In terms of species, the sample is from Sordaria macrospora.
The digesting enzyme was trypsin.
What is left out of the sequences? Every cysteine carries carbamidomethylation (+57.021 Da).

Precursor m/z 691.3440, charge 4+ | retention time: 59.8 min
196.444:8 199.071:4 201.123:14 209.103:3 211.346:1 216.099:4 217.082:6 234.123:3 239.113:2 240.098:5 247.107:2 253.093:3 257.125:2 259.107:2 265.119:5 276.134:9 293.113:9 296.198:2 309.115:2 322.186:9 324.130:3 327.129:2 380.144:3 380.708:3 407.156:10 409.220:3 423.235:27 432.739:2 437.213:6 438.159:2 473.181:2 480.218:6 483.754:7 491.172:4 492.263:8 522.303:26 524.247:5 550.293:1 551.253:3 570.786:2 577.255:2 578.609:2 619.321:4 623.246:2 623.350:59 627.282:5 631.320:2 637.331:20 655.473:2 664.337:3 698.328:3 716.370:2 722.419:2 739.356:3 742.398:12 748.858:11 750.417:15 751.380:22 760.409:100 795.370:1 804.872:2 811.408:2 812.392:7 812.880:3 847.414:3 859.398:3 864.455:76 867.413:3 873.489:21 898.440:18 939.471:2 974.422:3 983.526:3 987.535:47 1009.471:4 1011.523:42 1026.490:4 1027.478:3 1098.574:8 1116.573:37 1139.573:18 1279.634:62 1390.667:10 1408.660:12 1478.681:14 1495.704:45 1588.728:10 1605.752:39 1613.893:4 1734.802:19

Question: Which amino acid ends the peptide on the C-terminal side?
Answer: Arginine, symbol R.

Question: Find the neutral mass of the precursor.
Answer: By the relation M = (m/z − 1.00728) × 4, M is 2761.347 Da.

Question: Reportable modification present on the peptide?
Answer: Negative.

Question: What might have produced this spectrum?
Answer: ISIAHDLNFQQSEYENIHTVTFR
Estimated probability: 0.99

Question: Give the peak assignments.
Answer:
760.409  y6
864.455  b8
1279.634  y10
623.350  y5
987.535  y8
1495.704  y12
1011.523  b9
1605.752  y13-H2O
1116.573  y9
423.235  y3
522.303  b5
873.489  y7
637.331  b6
1734.802  y14-NH3
1139.573  b10
750.417  b7
201.123  b2
1478.681  y12-NH3
742.398  y6-H2O
407.156  internal-YEN
1390.667  y11-H2O
293.113  internal-EY
276.134  internal-FQ
322.186  y2
1098.574  y9-H2O
812.392  y13++
437.213  internal-IAHD
480.218  internal-HDLN
217.082  internal-SE
265.119  internal-EY-CO
199.071  internal-SE-H2O
619.321  b6-H2O
216.099  internal-QS
324.130  internal-AHD
380.708  y6++
253.093  internal-HD
209.103  internal-AH
867.413  y14-H2O++
380.144  internal-SEY
983.526  a9
409.220  internal-SIAH
739.356  y12-H2O++
239.113  internal-HT
257.125  internal-QQ
631.320  y10-H2O++
722.419  a7
296.198  b3-H2O

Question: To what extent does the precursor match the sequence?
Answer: Theory gives m/z 691.3438; the error is then +0.3 ppm.